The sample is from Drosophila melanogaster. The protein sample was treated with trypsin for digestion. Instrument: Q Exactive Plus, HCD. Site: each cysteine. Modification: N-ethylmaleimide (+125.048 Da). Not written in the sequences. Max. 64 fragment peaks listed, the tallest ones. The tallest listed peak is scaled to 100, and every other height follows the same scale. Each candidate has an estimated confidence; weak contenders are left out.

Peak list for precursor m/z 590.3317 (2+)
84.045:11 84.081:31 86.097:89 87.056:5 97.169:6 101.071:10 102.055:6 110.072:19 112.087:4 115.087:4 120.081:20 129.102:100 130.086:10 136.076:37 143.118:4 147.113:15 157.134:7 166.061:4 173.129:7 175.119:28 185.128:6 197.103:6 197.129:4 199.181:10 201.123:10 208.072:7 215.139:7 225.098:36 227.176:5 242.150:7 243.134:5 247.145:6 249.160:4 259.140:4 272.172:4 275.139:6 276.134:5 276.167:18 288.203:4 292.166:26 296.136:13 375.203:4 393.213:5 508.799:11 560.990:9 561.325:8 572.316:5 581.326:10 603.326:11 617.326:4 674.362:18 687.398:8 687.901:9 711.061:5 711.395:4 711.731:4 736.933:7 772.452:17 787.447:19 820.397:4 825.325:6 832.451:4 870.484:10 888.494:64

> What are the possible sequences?
- YKTLAWIER, 99%

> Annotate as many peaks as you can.
Imm-E-H2O (84.045); Imm-K-NH3 (84.081); Imm-L/I (86.097); Imm-E (102.055); Imm-R-NH3 (112.087); Imm-Y (136.076); y(1) (175.119); b(2)-NH3 (275.139); b(2) (292.166); b(3)-H2O (375.203); b(3) (393.213); y(8)²⁺ (508.799); precursor-H2O²⁺ (581.326); y(4) (603.326); y(5) (674.362); y(6) (787.447); y(7)-H2O (870.484); y(7) (888.494)

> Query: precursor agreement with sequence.
theoretical_mz=590.3297; error=+3.4 ppm.